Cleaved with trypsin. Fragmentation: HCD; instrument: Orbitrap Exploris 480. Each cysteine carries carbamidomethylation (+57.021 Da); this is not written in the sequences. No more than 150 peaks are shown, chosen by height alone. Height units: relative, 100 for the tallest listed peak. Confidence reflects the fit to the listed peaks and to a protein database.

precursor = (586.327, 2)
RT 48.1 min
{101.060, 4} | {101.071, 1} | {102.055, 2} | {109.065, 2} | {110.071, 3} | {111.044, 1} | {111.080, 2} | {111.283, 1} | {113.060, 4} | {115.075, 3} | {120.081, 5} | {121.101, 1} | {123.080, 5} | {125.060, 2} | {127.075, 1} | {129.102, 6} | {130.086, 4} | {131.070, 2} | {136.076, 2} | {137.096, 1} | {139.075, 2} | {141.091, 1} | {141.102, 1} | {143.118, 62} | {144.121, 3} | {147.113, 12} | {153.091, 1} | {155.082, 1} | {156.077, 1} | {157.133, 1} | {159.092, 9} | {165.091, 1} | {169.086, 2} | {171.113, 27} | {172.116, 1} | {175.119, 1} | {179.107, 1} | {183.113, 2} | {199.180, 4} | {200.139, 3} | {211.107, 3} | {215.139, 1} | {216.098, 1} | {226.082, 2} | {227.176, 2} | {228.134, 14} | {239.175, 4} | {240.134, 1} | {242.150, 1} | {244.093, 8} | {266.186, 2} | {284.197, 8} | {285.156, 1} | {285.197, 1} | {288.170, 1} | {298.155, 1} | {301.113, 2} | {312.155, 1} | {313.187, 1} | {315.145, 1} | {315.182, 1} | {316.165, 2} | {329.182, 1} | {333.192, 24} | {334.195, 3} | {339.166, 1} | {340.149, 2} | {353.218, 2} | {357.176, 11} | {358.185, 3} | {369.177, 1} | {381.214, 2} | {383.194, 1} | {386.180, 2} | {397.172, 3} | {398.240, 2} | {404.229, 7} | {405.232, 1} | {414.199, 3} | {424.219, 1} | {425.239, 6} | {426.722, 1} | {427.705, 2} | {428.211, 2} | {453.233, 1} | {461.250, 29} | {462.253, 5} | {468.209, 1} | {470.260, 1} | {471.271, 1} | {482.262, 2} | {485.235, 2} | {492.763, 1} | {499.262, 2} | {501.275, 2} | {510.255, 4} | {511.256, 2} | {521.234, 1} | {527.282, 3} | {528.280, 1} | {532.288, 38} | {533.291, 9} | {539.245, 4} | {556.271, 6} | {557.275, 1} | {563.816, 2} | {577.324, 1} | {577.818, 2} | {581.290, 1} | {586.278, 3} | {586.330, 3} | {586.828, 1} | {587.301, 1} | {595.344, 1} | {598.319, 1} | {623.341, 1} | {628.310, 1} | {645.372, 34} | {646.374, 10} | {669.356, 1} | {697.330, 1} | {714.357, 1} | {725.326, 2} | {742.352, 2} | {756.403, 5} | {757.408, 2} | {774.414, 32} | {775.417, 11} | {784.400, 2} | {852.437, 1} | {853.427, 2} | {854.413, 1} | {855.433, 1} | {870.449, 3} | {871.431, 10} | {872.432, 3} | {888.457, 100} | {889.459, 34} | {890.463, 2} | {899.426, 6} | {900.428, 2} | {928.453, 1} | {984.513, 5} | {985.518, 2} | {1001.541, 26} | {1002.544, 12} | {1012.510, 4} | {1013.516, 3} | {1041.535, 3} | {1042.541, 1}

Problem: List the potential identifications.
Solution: GLINELAGAWK 0.99

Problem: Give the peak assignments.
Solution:
m/z 102.055: immonium E
m/z 129.102: y1-H2O
m/z 130.086: y1-NH3
m/z 143.118: a2
m/z 144.121: a2 isotope
m/z 147.113: y1
m/z 159.092: immonium W
m/z 171.113: b2
m/z 172.116: b2 isotope
m/z 199.180: int(LI-CO)
m/z 200.139: int(IN-CO)
m/z 216.098: int(NE-CO)
m/z 226.082: int(NE-H2O)
m/z 227.176: int(LI)
m/z 228.134: int(IN)
m/z 242.150: int(LAG)
m/z 244.093: int(NE)
m/z 266.186: b3-H2O
m/z 284.197: b3
m/z 285.197: b3 isotope
m/z 313.187: int(LAGA)
m/z 315.145: int(GAW)
m/z 315.182: y2-H2O
m/z 316.165: y2-NH3
m/z 333.192: y2
m/z 334.195: y2 isotope
m/z 339.166: int(INE-H2O)
m/z 357.176: int(INE)
m/z 381.214: b4-NH3
m/z 386.180: int(AGAW)
m/z 398.240: b4
m/z 404.229: y3
m/z 405.232: y3 isotope
m/z 428.211: int(NELA)
m/z 461.250: y4
m/z 462.253: y4 isotope
m/z 470.260: int(LINE)
m/z 492.763: y9-NH3 2+
m/z 501.275: y9 2+
m/z 510.255: b5-NH3
m/z 511.256: b5-NH3 isotope
m/z 527.282: b5
m/z 528.280: b5 isotope
m/z 532.288: y5
m/z 533.291: y5 isotope
m/z 577.324: precursor-H2O 2+
m/z 577.818: precursor-NH3 2+
m/z 586.330: precursor 2+
m/z 586.828: precursor 2+ isotope
m/z 623.341: b6-NH3
m/z 645.372: y6
m/z 646.374: y6 isotope
m/z 756.403: y7-H2O
m/z 757.408: y7-H2O isotope
m/z 774.414: y7
m/z 775.417: y7 isotope
m/z 870.449: y8-H2O
m/z 871.431: y8-NH3
m/z 872.432: y8-NH3 isotope
m/z 888.457: y8
m/z 889.459: y8 isotope
m/z 890.463: y8 2nd isotope
m/z 984.513: y9-NH3
m/z 985.518: y9-NH3 isotope
m/z 1001.541: y9
m/z 1002.544: y9 isotope

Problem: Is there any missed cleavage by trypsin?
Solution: The peptide contains none.

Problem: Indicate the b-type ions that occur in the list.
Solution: b2, b3, b4 and b5.

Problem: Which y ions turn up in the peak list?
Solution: y1, y2, y3, y4, y5, y6, y7, y8 and y9.

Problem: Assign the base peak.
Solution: Ion y8 is the peak at m/z 888.457: the last 8 residues (NELAGAWK), charge 1+.